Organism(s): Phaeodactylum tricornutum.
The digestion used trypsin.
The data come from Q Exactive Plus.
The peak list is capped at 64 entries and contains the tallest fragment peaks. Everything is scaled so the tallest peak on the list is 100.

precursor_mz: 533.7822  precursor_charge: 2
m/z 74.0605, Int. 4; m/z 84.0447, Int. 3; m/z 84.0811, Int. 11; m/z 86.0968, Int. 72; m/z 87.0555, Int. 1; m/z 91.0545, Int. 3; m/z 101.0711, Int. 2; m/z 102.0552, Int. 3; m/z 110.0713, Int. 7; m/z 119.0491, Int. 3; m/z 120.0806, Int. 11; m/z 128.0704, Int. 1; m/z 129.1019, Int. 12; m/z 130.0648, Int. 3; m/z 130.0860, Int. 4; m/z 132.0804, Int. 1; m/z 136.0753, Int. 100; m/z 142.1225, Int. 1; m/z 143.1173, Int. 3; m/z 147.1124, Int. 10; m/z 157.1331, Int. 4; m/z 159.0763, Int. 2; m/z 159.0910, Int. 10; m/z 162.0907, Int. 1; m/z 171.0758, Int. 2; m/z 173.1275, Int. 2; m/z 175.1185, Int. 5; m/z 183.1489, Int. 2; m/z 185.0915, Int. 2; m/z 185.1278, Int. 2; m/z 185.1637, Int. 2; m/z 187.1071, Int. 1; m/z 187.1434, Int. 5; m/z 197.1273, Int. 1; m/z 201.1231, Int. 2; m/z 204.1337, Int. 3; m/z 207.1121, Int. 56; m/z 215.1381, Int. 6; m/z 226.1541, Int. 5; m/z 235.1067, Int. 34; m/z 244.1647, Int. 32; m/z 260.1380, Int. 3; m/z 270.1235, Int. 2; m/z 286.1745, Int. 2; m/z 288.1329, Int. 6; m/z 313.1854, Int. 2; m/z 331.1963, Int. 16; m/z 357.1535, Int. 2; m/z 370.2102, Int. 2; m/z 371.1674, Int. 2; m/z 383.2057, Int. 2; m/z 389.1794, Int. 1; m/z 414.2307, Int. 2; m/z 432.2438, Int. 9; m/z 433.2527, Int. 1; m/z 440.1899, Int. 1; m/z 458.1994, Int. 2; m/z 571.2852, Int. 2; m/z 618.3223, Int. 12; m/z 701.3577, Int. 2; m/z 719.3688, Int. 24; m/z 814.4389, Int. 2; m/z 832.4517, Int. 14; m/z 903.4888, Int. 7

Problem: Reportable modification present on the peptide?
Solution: No modification to report.

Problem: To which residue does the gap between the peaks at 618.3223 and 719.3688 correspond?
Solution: The peaks are 101.0465 apart, matching threonine (T) with residue mass 101.0477.

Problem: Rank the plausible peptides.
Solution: YAITWTSPK
ID confidence: 0.99

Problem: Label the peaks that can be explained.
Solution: 136.0753 -> Y immonium; 86.0968 -> L/I immonium; 207.1121 -> a(2); 235.1067 -> b(2); 244.1647 -> y(2); 719.3688 -> y(6); 331.1963 -> y(3); 832.4517 -> y(7); 129.1019 -> y(1)-H2O; 618.3223 -> y(5); 84.0811 -> K-NH3 immonium; 147.1124 -> y(1); 159.0910 -> W immonium; 432.2438 -> y(4); 903.4888 -> y(8); 215.1381 -> int IT; 288.1329 -> int TW; 226.1541 -> y(2)-H2O; 187.1434 -> int IT-CO; 130.0860 -> y(1)-NH3; 74.0605 -> T immonium; 157.1331 -> int AI-CO; 260.1380 -> int TW-CO; 371.1674 -> int TWT-H2O; 701.3577 -> y(6)-H2O; 185.0915 -> int SP; 185.1278 -> int AI; 814.4389 -> y(7)-H2O; 414.2307 -> y(4)-H2O; 313.1854 -> y(3)-H2O; 286.1745 -> int AIT; 270.1235 -> int TW-H2O; 389.1794 -> int TWT; 197.1273 -> int IT-H2O

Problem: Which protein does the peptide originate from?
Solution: Photosystem I reaction center subunit II (psaD, A0A6B9XSC4), residues 29 to 37.

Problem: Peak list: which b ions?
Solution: b2.